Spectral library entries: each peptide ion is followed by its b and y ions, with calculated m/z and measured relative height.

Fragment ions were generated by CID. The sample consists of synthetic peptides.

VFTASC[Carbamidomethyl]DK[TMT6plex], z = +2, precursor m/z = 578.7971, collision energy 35
247.144[18.0%] b2
348.192[17.0%] b3
369.686[11.0%] y4^2
376.276[58.0%] y1
405.205[4.0%] y5^2
419.229[14.0%] b4
455.729[100.0%] y6^2
491.303[48.0%] y2
506.261[12.0%] b5
529.263[29.0%] y7^2
651.333[58.0%] y3
666.292[10.0%] b6
738.365[80.0%] y4
781.319[23.0%] b7
809.402[35.0%] y5
910.450[34.0%] y6

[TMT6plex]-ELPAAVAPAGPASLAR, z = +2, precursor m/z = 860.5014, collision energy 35
359.240[31.0%] y3
472.297[37.0%] b2
569.350[3.0%] b3
614.362[2.0%] y6
640.387[9.0%] b4
671.383[3.0%] y7
711.424[19.0%] b5
742.421[1.0%] y8
810.492[25.0%] b6
839.473[39.0%] y9
881.529[25.0%] b7
910.510[30.0%] y10
1009.579[15.0%] y11
1049.619[3.0%] b9
1080.616[10.0%] y12
1106.641[3.0%] b10
1151.653[5.0%] y13
1248.706[100.0%] y14
1361.790[16.0%] y15
1545.884[3.0%] b15

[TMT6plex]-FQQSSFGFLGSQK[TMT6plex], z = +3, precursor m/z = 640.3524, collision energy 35
296.187[34.1%] y3^2
376.276[95.5%] y1
377.239[22.7%] b1
381.240[13.6%] y5^2
483.285[6.8%] y7^2
504.334[34.1%] y2
505.297[29.6%] b2
556.819[6.8%] y8^2
591.366[56.8%] y3
600.335[13.6%] y9^2
633.356[15.9%] b3
648.388[100.0%] y4
707.880[9.1%] y11^2
720.388[15.9%] b4
761.472[13.6%] y5
771.909[13.6%] y12^2
807.420[13.6%] b5
954.488[11.4%] b6
965.562[2.3%] y7
1011.510[34.1%] b7
1158.578[25.0%] b8
1271.662[6.8%] b9

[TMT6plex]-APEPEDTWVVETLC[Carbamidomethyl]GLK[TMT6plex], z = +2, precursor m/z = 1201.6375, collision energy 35
376.276[15.0%] y1
398.260[2.0%] b2
489.360[5.0%] y2
527.303[36.0%] b3
546.381[20.0%] y3
706.412[35.0%] y4
753.398[12.0%] b5
819.496[22.0%] y5
868.425[100.0%] b6
920.544[48.0%] y6
938.490[9.0%] y14^2
969.473[11.0%] b7
1049.586[54.0%] y7
1051.537[26.0%] y16^2
1148.655[67.0%] y8
1155.552[20.0%] b8
1247.723[36.0%] y9
1254.620[28.0%] b9
1353.689[22.0%] b10
1433.802[20.0%] y10
1482.731[18.0%] b11
1534.850[85.0%] y11
1583.779[6.0%] b12
1649.877[13.0%] y12
1696.863[5.0%] b13
1778.920[2.0%] y13
1856.894[5.0%] b14
1875.972[33.0%] y14
1913.915[3.0%] b15

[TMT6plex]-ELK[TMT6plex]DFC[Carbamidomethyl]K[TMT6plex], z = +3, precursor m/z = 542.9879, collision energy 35
359.213[7.0%] b1
376.276[10.0%] y1
415.281[9.0%] b3^2
472.297[100.0%] b2
536.306[9.0%] y2
546.329[1.0%] b5^2
578.333[7.0%] y5^2
626.344[5.0%] b6^2
634.875[28.0%] y6^2
683.375[40.0%] y3
798.402[4.0%] y4
944.582[2.0%] b4

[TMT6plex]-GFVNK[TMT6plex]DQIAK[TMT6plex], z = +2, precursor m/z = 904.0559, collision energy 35
287.192[2.0%] b1
376.276[35.0%] y1
434.260[12.0%] b2
447.313[30.0%] y2
533.328[7.0%] b3
560.397[30.0%] y3
580.874[3.0%] y6^2
624.361[14.0%] b7^2
637.895[8.0%] y7^2
647.371[5.0%] b4
680.903[6.0%] b8^2
687.429[5.0%] y8^2
688.456[100.0%] y4
716.422[49.0%] b9^2
760.964[8.0%] y9^2
803.482[15.0%] y5
1004.629[10.0%] b5
1119.656[69.0%] b6
1160.740[5.0%] y6
1247.715[14.0%] b7
1274.783[12.0%] y7
1360.799[9.0%] b8
1373.852[2.0%] y8
1431.836[8.0%] b9

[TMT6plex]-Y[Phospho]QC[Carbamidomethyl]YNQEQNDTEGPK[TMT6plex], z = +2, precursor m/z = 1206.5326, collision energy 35
376.276[11.0%] y1
473.328[28.0%] y2
495.259[2.0%] y7^2
530.350[68.0%] y3
601.258[9.0%] b2
623.809[1.0%] y9^2
659.393[10.0%] y4
687.839[1.0%] y10^2
760.440[78.0%] y5
761.289[19.0%] b3
875.467[13.0%] y6
906.407[2.0%] y13^2
924.352[23.0%] b4
970.436[5.0%] y14^2
989.510[28.0%] y7
1038.395[23.0%] b5
1117.569[26.0%] y8
1166.454[100.0%] b6
1246.611[16.0%] y9
1295.496[35.0%] b7
1374.670[8.0%] y10
1423.555[12.0%] b8
1488.713[12.0%] y11
1537.598[12.0%] b9
1651.776[10.0%] y12
1652.625[63.0%] b10
1753.673[3.0%] b11
1811.807[6.0%] y13
1882.715[21.0%] b12
1939.865[7.0%] y14